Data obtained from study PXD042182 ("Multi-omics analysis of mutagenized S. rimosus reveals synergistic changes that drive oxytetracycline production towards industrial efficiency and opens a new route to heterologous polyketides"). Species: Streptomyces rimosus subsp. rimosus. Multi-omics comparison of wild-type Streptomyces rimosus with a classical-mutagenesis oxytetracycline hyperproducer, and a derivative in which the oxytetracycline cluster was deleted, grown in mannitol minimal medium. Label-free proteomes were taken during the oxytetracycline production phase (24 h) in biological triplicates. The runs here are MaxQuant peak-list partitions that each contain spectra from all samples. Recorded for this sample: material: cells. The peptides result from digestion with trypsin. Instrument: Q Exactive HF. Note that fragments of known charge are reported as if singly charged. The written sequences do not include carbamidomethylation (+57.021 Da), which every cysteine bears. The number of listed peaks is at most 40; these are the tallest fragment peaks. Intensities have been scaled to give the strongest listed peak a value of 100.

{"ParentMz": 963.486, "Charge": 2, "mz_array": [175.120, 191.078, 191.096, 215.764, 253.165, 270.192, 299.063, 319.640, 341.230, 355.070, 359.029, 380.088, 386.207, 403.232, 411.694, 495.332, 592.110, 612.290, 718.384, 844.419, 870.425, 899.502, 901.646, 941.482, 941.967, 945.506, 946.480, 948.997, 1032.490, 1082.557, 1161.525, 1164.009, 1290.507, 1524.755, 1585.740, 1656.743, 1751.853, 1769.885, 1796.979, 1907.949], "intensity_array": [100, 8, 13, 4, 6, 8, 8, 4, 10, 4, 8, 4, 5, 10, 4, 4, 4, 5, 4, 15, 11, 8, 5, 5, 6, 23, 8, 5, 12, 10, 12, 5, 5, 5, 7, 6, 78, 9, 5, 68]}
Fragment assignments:
y1+ 175.120
b2-NH3+ 253.165
b2+ 270.192
b3+ 341.230
y3-NH3+ 386.207
y3+ 403.232
y7+ 844.419
y9+ 1032.490
b10+ 1082.557
y10+ 1161.525
y14+ 1585.740
b16+ 1751.853
First choice: LRAPQQAETSPQSELDR
Conf.: fairly high
PTMs: none | Monoisotopic mass: 1924.9603 Da | Bonds covered: 7 of 16 | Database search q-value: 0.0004 | Protein: Transcriptional regulatory protein DevR (DosR) (devR2, A0ABY3Z3G9) | Taxon: Streptomyces rimosus | Precursor neutral mass: 1924.957 Da